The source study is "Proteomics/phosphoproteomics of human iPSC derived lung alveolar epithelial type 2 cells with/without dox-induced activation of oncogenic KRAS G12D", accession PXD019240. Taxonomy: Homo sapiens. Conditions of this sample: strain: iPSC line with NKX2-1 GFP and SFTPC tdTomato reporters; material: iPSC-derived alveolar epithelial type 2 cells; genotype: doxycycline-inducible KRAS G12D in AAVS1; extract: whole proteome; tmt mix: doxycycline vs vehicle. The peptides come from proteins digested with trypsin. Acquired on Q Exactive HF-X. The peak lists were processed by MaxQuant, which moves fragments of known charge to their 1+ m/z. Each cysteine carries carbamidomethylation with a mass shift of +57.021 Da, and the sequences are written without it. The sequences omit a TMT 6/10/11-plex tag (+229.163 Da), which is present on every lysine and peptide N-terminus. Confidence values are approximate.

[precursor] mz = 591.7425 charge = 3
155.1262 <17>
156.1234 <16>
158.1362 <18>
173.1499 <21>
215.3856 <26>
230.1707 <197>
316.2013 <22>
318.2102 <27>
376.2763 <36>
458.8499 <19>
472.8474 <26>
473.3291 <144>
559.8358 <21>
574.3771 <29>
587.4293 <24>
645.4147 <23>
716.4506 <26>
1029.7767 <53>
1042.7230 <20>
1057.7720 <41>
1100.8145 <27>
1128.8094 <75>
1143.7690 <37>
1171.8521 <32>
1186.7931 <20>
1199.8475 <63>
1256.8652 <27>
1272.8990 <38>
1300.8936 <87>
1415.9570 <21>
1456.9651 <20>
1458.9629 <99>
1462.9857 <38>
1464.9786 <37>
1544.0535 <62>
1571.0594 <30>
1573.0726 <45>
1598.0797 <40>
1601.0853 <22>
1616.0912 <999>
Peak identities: 376.2763 (y1), 473.3291 (y2), 574.3771 (y3), 645.4147 (y4), 716.4506 (y5), 1186.7931 (y7), 587.4293 (b1), 472.8474 (b2 2+), 1057.7720 (b3), 1128.8094 (b4), 1199.8475 (b5), 1300.8936 (b6), 1029.7767 (a3), 1100.8145 (a4), 1171.8521 (a5), 1272.8990 (a6), 230.1707 (cleaved tag)
Assignment: KKLAATPK, probability 0.99
Modifications: only the fixed ones
Calculated mass: 1772.2059 Da
Protein: Histone H1.0 (H1-0, P07305)
Taxon: Homo sapiens
Stretches of unproven order: none